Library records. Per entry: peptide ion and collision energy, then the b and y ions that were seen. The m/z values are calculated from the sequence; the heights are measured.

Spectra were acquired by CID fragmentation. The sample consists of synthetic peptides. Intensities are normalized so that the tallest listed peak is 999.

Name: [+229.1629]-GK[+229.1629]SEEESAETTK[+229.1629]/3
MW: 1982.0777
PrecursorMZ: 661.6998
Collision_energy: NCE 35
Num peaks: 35
239.165 10 y2++
287.192 20 b1
289.689 10 y3++
366.244 50 b3++
376.276 280 y1
430.766 300 b4++
433.245 60 y6++
477.323 310 y2
495.287 350 b5++
497.766 20 y7++
559.808 709 b6++
562.288 30 y8++
578.371 509 y3
603.324 529 b7++
626.809 70 y9++
638.843 999 b8++
644.450 260 b2
670.325 10 y10++
703.364 799 b9++
707.414 340 y4
731.482 130 b3
753.888 350 b10++
778.451 190 y5
804.412 90 b11++
848.954 50 y11++
860.524 60 b4
865.483 370 y6
989.567 60 b5
994.525 130 y7
1118.609 40 b6
1123.568 120 y8
1205.641 20 b7
1276.678 20 b8
1339.643 20 y10
1405.721 10 b9

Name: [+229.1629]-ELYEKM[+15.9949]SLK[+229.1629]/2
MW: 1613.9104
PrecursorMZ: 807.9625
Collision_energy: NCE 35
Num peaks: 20
359.213 310 b1
376.276 999 y1
472.297 70 b2
489.360 350 y2
490.786 120 y6++
563.786 60 b7++
572.318 200 y7++
576.392 70 y3
620.328 60 b8++
628.860 70 y8++
635.360 20 b3
723.427 210 y4
764.403 150 b4
892.498 190 b5
980.565 70 y6
1039.533 140 b6
1126.565 210 b7
1143.628 30 y7
1239.649 430 b8
1256.712 170 y8

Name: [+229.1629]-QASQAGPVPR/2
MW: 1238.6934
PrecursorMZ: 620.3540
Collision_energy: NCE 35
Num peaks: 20
175.119 11 y1
272.172 263 y2
358.229 604 b1
371.240 55 y3
406.225 22 y8++
429.266 263 b2
441.743 77 y9++
468.293 88 y4
516.298 318 b3
525.314 318 y5
596.352 395 y6
644.357 274 b4
715.394 395 b5
724.410 99 y7
772.415 461 b6
811.442 417 y8
869.468 110 b7
882.479 812 y9
968.536 999 b8
1065.589 121 b9

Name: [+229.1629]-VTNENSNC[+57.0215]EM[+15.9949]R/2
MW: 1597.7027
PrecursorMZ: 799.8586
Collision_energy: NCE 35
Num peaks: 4
329.239 333 b1
673.372 666 b4
1270.479 666 y10
1277.563 999 b9

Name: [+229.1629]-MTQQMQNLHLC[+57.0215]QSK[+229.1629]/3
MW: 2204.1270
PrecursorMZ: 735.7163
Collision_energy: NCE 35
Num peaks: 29
361.211 50 b1
376.276 230 y1
432.744 10 y5++
462.258 50 b2
463.308 250 y2
501.274 280 y6++
557.816 100 y7++
590.317 110 b3
591.366 300 y3
614.837 50 y8++
671.334 999 b9++
678.866 40 y9++
718.376 310 b4
727.876 80 b10++
744.387 20 y10++
751.397 909 y4
808.416 230 y11++
849.416 200 b5
864.481 799 y5
871.921 190 b12++
915.437 90 b13++
922.969 130 y13++
977.475 160 b6
1001.540 340 y6
1091.517 230 b7
1114.624 40 y7
1204.602 470 b8
1228.667 30 y8
1341.661 30 b9